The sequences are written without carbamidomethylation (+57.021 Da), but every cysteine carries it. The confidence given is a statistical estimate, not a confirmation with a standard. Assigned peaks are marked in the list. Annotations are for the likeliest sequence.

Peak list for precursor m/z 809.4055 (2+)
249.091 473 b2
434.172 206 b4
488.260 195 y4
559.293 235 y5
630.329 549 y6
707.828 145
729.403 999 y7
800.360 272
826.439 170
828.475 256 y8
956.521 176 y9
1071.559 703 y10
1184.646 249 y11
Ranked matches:
1. M(+15.99)TGQLDQVVAAANQR	secure, 99%
Chemical formula: C65H112N22O24S; Precursor mass error: +1.5 ppm; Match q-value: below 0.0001; Organism: Caulobacter vibrioides; Order not shown by the fragments: M1-T2, G3-Q4, A12-R15

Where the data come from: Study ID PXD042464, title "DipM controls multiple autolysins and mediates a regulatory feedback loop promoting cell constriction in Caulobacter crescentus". The sample derives from Caulobacter vibrioides. Sample details: strain: NA1000 derivative; material: cells; extract: anti-FLAG co-immunoprecipitation after formaldehyde crosslinking. Cleavage enzyme: trypsin. MS2 spectra: HCD, acquired on Q Exactive Plus.